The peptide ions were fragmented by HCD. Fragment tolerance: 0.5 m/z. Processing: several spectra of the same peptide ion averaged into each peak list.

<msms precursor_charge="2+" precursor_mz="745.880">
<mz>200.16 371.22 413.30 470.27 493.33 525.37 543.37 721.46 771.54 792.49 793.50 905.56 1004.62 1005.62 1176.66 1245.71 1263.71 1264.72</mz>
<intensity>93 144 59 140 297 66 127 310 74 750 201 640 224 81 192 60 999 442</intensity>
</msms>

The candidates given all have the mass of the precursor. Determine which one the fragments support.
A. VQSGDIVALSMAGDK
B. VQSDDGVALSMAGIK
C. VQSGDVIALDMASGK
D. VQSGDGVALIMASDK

Answer: C (VQSGDVIALDMASGK). For the b and y ions, the match counts are 5 for A, 2 for B, 7 for C and 3 for D.

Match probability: 0.99
Fragment assignments: y5 (493.33) | y7 +LD (721.46) | y8 +A (792.49) | y9 +I (905.56) | y10 +V (1004.62) | y12 +GD (1176.66) | y13 +S (1263.71) | y13-H2O (1245.71) | b5-NH3 (470.27) | a2 (200.16) | y8 isotope (793.50) | y10 isotope (1005.62) | y13 isotope (1264.72)